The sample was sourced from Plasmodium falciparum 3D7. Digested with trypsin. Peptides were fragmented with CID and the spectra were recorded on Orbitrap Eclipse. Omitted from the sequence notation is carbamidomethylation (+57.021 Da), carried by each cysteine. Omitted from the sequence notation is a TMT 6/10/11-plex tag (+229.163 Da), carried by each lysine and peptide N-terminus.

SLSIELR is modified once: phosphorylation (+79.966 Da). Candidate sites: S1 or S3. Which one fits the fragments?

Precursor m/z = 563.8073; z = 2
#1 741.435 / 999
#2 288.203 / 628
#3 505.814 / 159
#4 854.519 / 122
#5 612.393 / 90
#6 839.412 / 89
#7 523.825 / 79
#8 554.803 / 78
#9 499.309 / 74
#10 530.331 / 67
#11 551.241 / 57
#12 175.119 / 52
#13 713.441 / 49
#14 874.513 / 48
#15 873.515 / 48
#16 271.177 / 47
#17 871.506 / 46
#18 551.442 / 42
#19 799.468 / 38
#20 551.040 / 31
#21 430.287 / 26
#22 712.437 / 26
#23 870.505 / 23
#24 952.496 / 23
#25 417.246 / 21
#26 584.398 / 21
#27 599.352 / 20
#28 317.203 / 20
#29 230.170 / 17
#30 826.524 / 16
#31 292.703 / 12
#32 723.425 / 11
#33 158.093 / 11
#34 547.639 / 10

It sits on S3: SLS[+79.9663]IELR. Compatible with b1 at 317.203 and b2 at 430.287: S3. Not compatible: S1.

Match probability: 99%
Fragment annotation: 175.12 y1 +R; 288.20 y2 +L; 417.25 y3 +E; 530.33 y4 +I; 317.20 b1 +S; 430.29 b2 +L; 839.41 b5 +S[+79.9663]IE; 952.50 b6 +L; 158.09 y1-17; 271.18 y2-17; 599.35 y5-98; 712.44 y6-98; 499.31 b3-98; 612.39 b4-98; 741.44 b5-98; 854.52 b6-98; 554.80 precursor-18^2; 230.17 intact tag